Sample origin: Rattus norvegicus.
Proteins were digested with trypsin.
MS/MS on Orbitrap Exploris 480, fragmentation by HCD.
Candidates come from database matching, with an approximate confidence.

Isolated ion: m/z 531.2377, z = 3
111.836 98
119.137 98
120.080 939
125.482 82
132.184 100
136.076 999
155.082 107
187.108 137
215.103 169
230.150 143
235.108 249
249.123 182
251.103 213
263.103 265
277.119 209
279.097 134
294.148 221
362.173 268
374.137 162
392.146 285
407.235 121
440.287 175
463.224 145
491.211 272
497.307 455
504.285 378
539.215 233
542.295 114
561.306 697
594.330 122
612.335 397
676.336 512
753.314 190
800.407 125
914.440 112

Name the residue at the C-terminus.
It is lysine (K).

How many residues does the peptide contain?
The peptide is 13 residues long.

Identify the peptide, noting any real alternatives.
1. VDFEFDYDGPLM(+15.99)K - confident

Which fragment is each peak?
{"y2": 294.148, "y3": 407.235, "y4": 504.285, "y5": 561.306, "y6": 676.336, "b2": 215.103, "b3": 362.173, "b4": 491.211, "b6": 753.314, "y2-64": 230.150, "y2-17": 277.119, "y4-64": 440.287, "y5-64": 497.307, "y6-64": 612.335, "a2": 187.108, "internal GP": 155.082, "internal DF-28": 235.108, "internal DY-28": 251.103, "internal DF": 263.103, "internal DY": 279.097, "internal DFE-18": 374.137, "internal DFE": 392.146, "internal DFEF": 539.215, "imm. F": 120.080, "imm. Y": 136.076}

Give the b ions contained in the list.
b2, b3, b4 and b6.

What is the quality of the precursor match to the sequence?
m/z calculated: 531.2377. Resulting error: 0.0 ppm.